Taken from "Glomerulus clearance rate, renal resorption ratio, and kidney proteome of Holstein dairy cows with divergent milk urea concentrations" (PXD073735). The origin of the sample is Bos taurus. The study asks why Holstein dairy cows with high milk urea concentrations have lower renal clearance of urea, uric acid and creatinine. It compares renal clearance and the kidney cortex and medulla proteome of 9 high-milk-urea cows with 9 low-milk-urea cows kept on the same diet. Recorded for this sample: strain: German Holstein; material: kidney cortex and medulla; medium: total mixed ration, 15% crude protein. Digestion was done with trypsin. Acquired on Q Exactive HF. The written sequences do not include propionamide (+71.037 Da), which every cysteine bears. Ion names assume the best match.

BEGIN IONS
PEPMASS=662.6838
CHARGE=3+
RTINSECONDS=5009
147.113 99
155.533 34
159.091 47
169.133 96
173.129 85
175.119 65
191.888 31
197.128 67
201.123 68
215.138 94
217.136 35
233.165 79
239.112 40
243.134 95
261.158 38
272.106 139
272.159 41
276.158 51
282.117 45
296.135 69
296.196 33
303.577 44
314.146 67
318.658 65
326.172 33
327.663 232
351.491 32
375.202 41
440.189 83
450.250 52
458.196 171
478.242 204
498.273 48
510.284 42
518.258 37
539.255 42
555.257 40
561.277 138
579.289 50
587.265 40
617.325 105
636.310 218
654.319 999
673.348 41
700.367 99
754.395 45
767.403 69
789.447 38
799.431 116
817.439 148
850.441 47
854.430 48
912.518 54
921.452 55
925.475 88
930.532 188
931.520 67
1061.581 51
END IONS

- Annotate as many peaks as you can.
  - internal PV-CO, 169.133
- internal SL-CO, 173.129
- internal PV, 197.128
- internal SL, 201.123
- a2, 215.138
- internal HT, 239.112
- b2, 243.134
- internal ASI, 272.159
- internal SGH, 282.117
- y3-H2O, 296.135
- y3, 314.146
- y7-H2O(2+), 318.658
- y7(2+), 327.663
- y8-H2O(2+), 375.202
- y5-H2O, 440.189
- y5, 458.196
- internal PVSGH, 478.242
- b4, 518.258
- y6-H2O, 539.255
- internal PVSGHT, 579.289
- b5, 617.325
- y7-H2O, 636.310
- y7, 654.319
- y8, 767.403
- a7, 789.447
- b7-H2O, 799.431
- b7, 817.439
- y9, 854.430
- b8-H2O, 912.518
- y10, 925.475
- b8, 930.532
- b9, 1061.581

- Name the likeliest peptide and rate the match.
  LEQFVSLLMASIPVSGHTG (99%)

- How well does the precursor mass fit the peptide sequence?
  Calc. m/z 662.6837, error +0.2 ppm.

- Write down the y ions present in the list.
  y3, y5, y7, y8, y9 and y10.

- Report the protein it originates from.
  Purine nucleoside phosphorylase (PNP, P55859), residues 271 to 289; it is shared, with other genes numbering 1.

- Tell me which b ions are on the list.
  b2, b4, b5, b7, b8 and b9.